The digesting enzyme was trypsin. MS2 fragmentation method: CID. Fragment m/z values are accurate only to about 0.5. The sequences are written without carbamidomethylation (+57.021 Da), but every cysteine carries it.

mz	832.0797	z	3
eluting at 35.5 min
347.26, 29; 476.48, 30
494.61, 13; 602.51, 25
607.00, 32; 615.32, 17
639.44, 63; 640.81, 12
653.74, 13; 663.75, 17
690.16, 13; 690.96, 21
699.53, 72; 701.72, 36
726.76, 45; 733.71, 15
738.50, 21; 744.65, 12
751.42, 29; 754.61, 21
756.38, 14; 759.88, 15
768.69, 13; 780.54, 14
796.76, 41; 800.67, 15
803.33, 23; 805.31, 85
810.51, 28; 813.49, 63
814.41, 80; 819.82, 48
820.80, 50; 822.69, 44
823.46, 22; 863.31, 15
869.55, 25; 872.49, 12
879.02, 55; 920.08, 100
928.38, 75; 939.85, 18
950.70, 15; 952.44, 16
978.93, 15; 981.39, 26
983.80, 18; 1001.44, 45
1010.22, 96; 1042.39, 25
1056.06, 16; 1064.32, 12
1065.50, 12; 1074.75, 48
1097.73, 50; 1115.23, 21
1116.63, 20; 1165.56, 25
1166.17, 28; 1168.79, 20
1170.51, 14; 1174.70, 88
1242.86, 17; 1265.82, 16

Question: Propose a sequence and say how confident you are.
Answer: HQLLGMAYQGLNANNMVYETVK
Probability: 99%

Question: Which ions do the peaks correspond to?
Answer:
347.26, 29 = y3; 476.48, 30 = y4
494.61, 13 = none; 602.51, 25 = none
607.00, 32 = b11++; 615.32, 17 = none
639.44, 63 = y5; 640.81, 12 = none
653.74, 13 = none; 663.75, 17 = none
690.16, 13 = none; 690.96, 21 = none
699.53, 72 = b13++; 701.72, 36 = none
726.76, 45 = y13++; 733.71, 15 = none
738.50, 21 = y6; 744.65, 12 = none
751.42, 29 = b7; 754.61, 21 = none
756.38, 14 = b14++; 759.88, 15 = none
768.69, 13 = none; 780.54, 14 = none
796.76, 41 = none; 800.67, 15 = none
803.33, 23 = none; 805.31, 85 = none
810.51, 28 = none; 813.49, 63 = b15++
814.41, 80 = none; 819.82, 48 = none
820.80, 50 = none; 822.69, 44 = none
823.46, 22 = none; 863.31, 15 = none
869.55, 25 = y7; 872.49, 12 = y15++
879.02, 55 = b16++; 920.08, 100 = none
928.38, 75 = b17++; 939.85, 18 = none
950.70, 15 = none; 952.44, 16 = none
978.93, 15 = none; 981.39, 26 = none
983.80, 18 = y8; 1001.44, 45 = none
1010.22, 96 = b18++; 1042.39, 25 = none
1056.06, 16 = none; 1064.32, 12 = none
1065.50, 12 = none; 1074.75, 48 = b19++
1097.73, 50 = y9; 1115.23, 21 = y20++
1116.63, 20 = none; 1165.56, 25 = none
1166.17, 28 = none; 1168.79, 20 = y10
1170.51, 14 = none; 1174.70, 88 = b21++
1242.86, 17 = none; 1265.82, 16 = none